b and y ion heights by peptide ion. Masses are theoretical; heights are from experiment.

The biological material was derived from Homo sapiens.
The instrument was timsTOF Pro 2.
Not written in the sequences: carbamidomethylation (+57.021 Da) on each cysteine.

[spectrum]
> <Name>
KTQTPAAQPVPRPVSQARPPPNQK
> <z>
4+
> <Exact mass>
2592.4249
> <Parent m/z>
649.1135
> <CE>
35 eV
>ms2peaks
pk 230.150 30.0 = b2
pk 358.208 81.7 = b3
pk 459.256 83.6 = b4
pk 583.320 53.3 = y5
pk 627.346 38.5 = b6
pk 638.362 54.9 = b12++
pk 680.373 49.4 = y6
pk 698.383 32.7 = b7
pk 786.442 39.7 = y14++
pk 826.442 34.6 = b8
pk 884.502 100.0 = y16++
pk 984.050 37.7 = y18++
pk 1019.569 36.6 = y19++
pk 1068.095 51.4 = y20++
pk 1118.619 8.6 = y21++
pk 1119.616 44.8 = b11
pk 1122.601 37.4 = y10

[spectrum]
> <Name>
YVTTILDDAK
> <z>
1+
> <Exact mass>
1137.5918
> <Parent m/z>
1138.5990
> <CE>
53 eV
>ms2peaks
pk 561.288 47.8 = y5
pk 578.318 30.4 = b5
pk 674.372 100.0 = y6
pk 691.403 82.1 = b6
pk 806.429 50.0 = b7
pk 876.467 90.2 = y8
pk 921.456 41.3 = b8
pk 992.494 43.5 = b9

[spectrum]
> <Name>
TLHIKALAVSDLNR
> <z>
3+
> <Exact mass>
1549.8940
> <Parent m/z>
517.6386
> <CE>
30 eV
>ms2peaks
pk 289.162 37.5 = y2
pk 352.190 45.6 = y6++
pk 389.253 37.8 = b7++
pk 402.246 25.0 = y3
pk 465.282 25.0 = b4
pk 474.305 54.6 = b9++
pk 517.273 26.5 = y4
pk 575.335 38.1 = b11++
pk 593.377 31.7 = b5
pk 600.359 44.8 = y11++
pk 604.305 100.0 = y5
pk 664.414 81.4 = b6
pk 668.888 27.9 = y12++
pk 703.373 35.5 = y6
pk 774.410 16.9 = y7
pk 777.498 30.5 = b7
pk 848.535 24.1 = b8
pk 887.495 54.9 = y8
pk 1086.627 18.0 = y10

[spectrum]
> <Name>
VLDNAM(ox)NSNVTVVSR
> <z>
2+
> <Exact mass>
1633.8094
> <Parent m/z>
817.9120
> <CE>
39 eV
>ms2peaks
pk 262.151 100.0 = y2
pk 361.219 89.4 = y3
pk 442.230 43.1 = b4
pk 460.288 81.9 = y4
pk 513.267 80.9 = b5
pk 561.336 68.6 = y5
pk 660.302 56.4 = b6
pk 660.404 54.8 = y6
pk 774.447 61.7 = y7
pk 861.377 62.7 = b8
pk 861.479 31.9 = y8
pk 975.420 66.0 = b9
pk 975.522 29.8 = y9
pk 1175.536 51.6 = b11
pk 1274.604 37.2 = b12

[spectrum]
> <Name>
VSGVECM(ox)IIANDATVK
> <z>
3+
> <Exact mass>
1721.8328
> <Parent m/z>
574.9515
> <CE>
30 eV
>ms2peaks
pk 244.129 26.5 = b3
pk 347.229 30.0 = y3
pk 418.266 18.2 = y4
pk 472.240 18.2 = b5
pk 533.293 21.3 = y5
pk 546.292 13.6 = y10++
pk 626.307 23.7 = y11++
pk 632.271 15.7 = b6
pk 647.336 39.9 = y6
pk 690.828 14.6 = y12++
pk 718.373 65.0 = y7
pk 779.306 45.7 = b7
pk 831.457 100.0 = y8
pk 892.390 20.8 = b8
pk 944.541 17.0 = y9
pk 1005.474 19.5 = b9
pk 1091.577 16.4 = y10

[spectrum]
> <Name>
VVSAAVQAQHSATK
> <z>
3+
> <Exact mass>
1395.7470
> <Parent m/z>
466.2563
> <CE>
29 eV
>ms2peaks
pk 319.198 33.6 = y3
pk 406.230 52.0 = y4
pk 428.250 70.0 = b5
pk 485.259 64.0 = y9++
pk 520.778 46.4 = y10++
pk 543.289 8.8 = y5
pk 599.812 94.0 = y12++
pk 671.347 46.8 = y6
pk 742.384 100.0 = y7
pk 870.443 57.2 = y8
pk 969.511 53.6 = y9
pk 1040.548 18.8 = y10

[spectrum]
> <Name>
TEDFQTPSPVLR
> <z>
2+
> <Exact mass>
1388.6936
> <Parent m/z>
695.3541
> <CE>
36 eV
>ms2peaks
pk 231.098 28.3 = b2
pk 288.203 7.2 = y2
pk 346.124 37.8 = b3
pk 387.271 44.4 = y3
pk 484.324 25.9 = y4
pk 493.193 63.3 = b4
pk 571.356 18.2 = y5
pk 621.251 38.8 = b5
pk 668.409 100.0 = y6
pk 722.299 51.6 = b6
pk 769.457 63.3 = y7
pk 897.515 39.0 = y8
pk 1044.584 20.8 = y9
pk 1159.611 13.5 = y10